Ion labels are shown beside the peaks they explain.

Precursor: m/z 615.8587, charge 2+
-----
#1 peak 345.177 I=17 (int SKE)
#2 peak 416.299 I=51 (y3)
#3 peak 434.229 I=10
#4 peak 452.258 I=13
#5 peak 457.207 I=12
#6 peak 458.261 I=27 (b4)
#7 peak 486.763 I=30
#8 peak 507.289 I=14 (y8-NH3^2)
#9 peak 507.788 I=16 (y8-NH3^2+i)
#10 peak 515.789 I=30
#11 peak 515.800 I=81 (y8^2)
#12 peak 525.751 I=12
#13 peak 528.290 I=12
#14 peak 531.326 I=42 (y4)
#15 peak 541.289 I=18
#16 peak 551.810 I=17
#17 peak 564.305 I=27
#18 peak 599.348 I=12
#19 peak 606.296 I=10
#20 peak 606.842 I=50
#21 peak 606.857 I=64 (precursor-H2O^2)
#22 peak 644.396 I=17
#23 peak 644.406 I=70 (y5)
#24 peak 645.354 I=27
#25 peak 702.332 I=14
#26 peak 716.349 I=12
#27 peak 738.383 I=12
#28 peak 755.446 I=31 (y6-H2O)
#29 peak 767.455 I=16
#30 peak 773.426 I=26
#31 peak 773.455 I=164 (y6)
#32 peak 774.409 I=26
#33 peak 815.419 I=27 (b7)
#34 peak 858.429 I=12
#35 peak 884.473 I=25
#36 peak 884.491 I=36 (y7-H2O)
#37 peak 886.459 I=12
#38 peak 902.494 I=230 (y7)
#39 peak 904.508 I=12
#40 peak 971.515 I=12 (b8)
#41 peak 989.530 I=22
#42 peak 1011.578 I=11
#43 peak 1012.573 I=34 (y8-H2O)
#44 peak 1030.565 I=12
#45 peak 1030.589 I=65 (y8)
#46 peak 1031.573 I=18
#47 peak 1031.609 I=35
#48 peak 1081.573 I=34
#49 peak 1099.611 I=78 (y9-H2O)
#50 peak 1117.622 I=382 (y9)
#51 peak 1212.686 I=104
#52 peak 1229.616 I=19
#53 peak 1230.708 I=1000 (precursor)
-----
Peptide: ISKEELDRLK
Reliability: 0.99
Could also be: none
Molecular formula: C53H95N15O18
Monoisotopic mass: 1229.6980 Da
Precursor mass error: +4.0 ppm
Intensity explained: 77%
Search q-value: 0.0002
Source protein: DUF4270 family protein (D1632_15710, A0A3M7L9W1)
Position in protein: 357-366
Taxon: Chryseobacterium nematophagum
Observed mass: 1229.703 Da

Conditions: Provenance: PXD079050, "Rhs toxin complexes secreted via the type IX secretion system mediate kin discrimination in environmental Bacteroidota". The sample derives from Chryseobacterium nematophagum. Conditions of this sample: material: culture supernatant (secreted proteins); time: overnight culture; extract: TCA precipitation. Enzyme: trypsin. The instrument in this experiment was timsTOF HT.